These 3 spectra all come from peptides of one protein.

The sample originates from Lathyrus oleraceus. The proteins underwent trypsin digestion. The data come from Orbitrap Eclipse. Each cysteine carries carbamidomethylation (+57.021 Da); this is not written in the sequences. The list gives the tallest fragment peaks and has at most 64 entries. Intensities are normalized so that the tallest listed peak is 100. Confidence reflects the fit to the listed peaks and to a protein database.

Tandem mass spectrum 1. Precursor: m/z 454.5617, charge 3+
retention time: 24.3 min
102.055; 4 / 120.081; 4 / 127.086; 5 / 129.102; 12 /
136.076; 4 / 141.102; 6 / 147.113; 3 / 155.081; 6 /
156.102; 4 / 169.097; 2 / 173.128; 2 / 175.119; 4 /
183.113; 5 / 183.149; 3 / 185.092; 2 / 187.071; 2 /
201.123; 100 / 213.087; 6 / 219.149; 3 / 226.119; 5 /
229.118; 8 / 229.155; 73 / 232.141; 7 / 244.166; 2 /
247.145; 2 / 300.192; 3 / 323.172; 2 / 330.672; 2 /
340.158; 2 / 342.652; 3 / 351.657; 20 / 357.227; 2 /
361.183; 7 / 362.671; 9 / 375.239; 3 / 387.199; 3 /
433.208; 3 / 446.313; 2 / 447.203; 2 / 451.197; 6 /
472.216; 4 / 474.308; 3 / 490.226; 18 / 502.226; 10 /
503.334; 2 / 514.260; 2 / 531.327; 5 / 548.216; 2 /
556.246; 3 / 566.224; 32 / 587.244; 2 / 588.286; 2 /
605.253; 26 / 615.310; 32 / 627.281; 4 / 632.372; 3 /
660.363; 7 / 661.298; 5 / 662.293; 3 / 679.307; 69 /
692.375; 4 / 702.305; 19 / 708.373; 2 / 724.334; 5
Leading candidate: KVFVGEPDEEGR
Certainty: 0.99
Competing matches: nothing close
Fragment ions: 102.055 is immonium E | 120.081 is immonium F | 175.119 is y1 | 232.141 is y2 | 342.652 is y6-H2O^2 | 351.657 is y6^2 | 357.227 is b3-H2O | 361.183 is y3 | 375.239 is b3 | 433.208 is int(FVGE) | 446.313 is a4 | 472.216 is y4-H2O | 474.308 is b4 | 490.226 is y4 | 503.334 is a5 | 531.327 is b5 | 587.244 is y5-H2O | 605.253 is y5 | 702.305 is y6

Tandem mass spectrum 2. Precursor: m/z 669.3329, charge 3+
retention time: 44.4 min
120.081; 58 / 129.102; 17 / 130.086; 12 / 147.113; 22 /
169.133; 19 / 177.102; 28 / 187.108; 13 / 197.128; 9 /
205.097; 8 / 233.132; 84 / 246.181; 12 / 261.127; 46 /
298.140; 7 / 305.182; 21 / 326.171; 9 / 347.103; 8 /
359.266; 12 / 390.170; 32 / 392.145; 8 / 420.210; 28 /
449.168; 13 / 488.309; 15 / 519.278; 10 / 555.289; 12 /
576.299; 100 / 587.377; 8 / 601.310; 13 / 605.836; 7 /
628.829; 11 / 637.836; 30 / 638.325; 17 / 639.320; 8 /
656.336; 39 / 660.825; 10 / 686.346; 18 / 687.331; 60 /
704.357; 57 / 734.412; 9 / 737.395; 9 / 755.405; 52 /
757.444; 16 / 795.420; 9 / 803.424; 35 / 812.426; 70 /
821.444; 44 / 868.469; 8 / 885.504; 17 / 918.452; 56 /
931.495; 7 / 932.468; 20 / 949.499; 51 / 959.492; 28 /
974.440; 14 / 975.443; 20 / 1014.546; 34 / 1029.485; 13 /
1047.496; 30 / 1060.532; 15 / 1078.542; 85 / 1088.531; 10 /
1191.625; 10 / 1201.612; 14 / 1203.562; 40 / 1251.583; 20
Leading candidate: KPNSQTVGFEDVQGVDSAK
Certainty: 0.99
Competing matches: nothing close
Fragment ions: 120.081 is immonium F | 129.102 is y1-H2O | 130.086 is y1-NH3 | 147.113 is y1 | 177.102 is int(GF-CO) | 205.097 is int(GF) | 305.182 is y3 | 392.145 is int(FED) | 420.210 is y4 | 449.168 is int(GFED) | 519.278 is y5 | 555.289 is b5 | 576.299 is y6 | 638.325 is b6-H2O | 656.336 is b6 | 686.346 is y7-H2O | 687.331 is y7-NH3 | 704.357 is y7 | 737.395 is b7-H2O | 755.405 is b7 | 803.424 is y8 | 812.426 is b8 | 918.452 is y9 | 931.495 is a9 | 959.492 is b9 | 1029.485 is y10-H2O | 1047.496 is y10 | 1088.531 is b10 | 1203.562 is b11 | 1251.583 is y12
Further peaks fit a co-eluting peptide: M[Oxidation]LEQSM[Oxidation]VELVK/2 at m/z 669.84, with 246.181 is y2 | 261.127 is b2 | 359.266 is y3 | 390.170 is b3 | 488.309 is y4 | 587.377 is y5 | 734.412 is y6 | 821.444 is y7 | 949.499 is y8 | 1078.542 is y9 | 1191.625 is y10

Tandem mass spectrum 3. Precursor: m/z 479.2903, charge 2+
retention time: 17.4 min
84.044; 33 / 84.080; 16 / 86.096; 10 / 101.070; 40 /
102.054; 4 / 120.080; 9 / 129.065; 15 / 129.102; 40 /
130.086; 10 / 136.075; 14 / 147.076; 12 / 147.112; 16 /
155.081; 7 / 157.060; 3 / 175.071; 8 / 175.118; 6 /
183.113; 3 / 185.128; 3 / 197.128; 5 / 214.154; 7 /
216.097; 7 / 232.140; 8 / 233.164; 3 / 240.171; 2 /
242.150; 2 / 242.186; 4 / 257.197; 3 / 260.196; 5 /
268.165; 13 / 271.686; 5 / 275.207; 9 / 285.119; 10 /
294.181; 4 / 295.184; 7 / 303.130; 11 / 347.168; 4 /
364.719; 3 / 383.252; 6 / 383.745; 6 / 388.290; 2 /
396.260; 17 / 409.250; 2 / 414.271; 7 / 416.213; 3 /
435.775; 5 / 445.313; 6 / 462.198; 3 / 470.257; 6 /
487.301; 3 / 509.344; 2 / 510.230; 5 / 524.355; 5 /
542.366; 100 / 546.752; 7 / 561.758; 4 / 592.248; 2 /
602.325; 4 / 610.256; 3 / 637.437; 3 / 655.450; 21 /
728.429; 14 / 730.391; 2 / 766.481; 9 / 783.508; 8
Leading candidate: SSQIPGLKK
Certainty: 0.99
Competing matches: nothing close
Fragment ions: 84.044 is immonium Q-NH3 | 84.080 is immonium K-NH3 | 86.096 is immonium L/I | 101.070 is immonium Q | 129.102 is y1-H2O | 130.086 is y1-NH3 | 147.076 is a2 | 147.112 is y1 | 155.081 is int(PG) | 157.060 is b2-H2O | 175.071 is b2 | 214.154 is int(QI-CO) | 216.097 is int(SQ) | 242.150 is int(QI) | 242.186 is int(LK) | 257.197 is y2-H2O | 268.165 is int(IPG) | 271.686 is y5^2 | 275.207 is y2 | 285.119 is b3-H2O | 303.130 is b3 | 383.745 is y7-NH3^2 | 388.290 is y3 | 396.260 is int(PGLK) | 416.213 is b4 | 435.775 is y8^2 | 445.313 is y4 | 542.366 is y5 | 655.450 is y6 | 766.481 is y7-NH3 | 783.508 is y7

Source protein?
Inactive ATP-dependent zinc metalloprotease FTSHI 3 (KIW84_011624, A0A9D5BFE7, Pisum sativum).

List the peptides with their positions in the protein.
SSQIPGLKK (251-259), KPNSQTVGFEDVQGVDSAK (345-363), KVFVGEPDEEGR (515-526).

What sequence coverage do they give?
40 of 643 residues; coverage 6%.